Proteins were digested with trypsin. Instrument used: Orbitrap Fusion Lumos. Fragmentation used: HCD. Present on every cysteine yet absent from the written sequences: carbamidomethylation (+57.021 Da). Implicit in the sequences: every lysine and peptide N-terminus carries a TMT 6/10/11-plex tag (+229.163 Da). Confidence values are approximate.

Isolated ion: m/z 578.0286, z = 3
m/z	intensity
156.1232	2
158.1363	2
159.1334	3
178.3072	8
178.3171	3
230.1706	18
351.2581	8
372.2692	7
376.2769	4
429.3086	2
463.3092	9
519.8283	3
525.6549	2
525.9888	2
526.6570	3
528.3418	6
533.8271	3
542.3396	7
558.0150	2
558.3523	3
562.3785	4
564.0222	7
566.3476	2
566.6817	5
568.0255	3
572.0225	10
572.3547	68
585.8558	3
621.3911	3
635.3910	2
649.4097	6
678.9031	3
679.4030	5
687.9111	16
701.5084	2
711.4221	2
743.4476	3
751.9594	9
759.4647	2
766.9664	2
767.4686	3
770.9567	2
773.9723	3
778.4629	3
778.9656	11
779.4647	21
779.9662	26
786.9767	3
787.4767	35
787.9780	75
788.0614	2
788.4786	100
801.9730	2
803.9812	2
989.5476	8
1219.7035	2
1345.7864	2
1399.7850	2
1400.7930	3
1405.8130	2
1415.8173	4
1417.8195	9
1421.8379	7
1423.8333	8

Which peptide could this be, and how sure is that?
KRPNESVSK, confident, 99%

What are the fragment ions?
230.17 whole tag | 372.27 b_2²⁺ | 376.28 y_1 | 463.31 y_2 | 533.83 b_5-NH3²⁺ | 542.34 b_5²⁺ | 562.38 y_3 | 572.02 parent-H2O³⁺ | 572.35 parent-NH3³⁺ | 585.86 b_6²⁺ | 635.39 b_7²⁺ | 649.41 y_4 | 678.90 b_8²⁺ | 679.40 b_8²⁺ M+1 | 989.55 y_7

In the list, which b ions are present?
b2, b5, b6, b7 and b8.

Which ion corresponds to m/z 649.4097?
The peak at m/z 649.4097 is assigned to y_4, which represents the last 4 residues (SVSK), charge 1+.

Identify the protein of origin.
Histone deacetylase HDT2 (HDT2, Q56WH4), residues 209 to 217 (other genes whose proteins hold it: 3).